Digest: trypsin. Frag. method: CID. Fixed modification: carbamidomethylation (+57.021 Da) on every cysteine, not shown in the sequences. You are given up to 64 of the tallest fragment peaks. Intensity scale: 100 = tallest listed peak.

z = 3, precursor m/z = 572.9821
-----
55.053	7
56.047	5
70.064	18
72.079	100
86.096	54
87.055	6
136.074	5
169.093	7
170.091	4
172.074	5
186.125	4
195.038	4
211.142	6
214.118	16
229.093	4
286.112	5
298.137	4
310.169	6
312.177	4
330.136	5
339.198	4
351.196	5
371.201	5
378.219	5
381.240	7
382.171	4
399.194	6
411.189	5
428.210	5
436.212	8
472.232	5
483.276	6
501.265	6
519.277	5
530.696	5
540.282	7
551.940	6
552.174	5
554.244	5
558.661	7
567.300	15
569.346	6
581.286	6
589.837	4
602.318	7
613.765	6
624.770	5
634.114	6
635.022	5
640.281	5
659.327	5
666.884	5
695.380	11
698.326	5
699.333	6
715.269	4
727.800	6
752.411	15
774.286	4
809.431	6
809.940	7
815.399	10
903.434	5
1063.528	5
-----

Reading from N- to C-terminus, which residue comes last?
That is arginine (R).

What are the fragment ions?
72.08 = immonium V, 86.10 = immonium L/I, 87.06 = immonium N, 136.07 = immonium Y, 186.13 = a(2), 214.12 = b(2), 229.09 = int. NN, 312.18 = y(2), 351.20 = y(5)++, 483.28 = y(3), 519.28 = int. ILEY, 567.30 = prec-NH3+++, 666.88 = y(10)++, 695.38 = y(11)++, 752.41 = y(12)++, 809.43 = y(13)++, 809.94 = y(13)++ isotope

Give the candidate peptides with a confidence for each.
1. VNNGILEYIFAK(carb)HR	85%

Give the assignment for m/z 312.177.
m/z 312.177 is y(2): the last 2 residues (HR), charge 1+.

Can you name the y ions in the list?
y2, y3, y5, y10, y11, y12 and y13.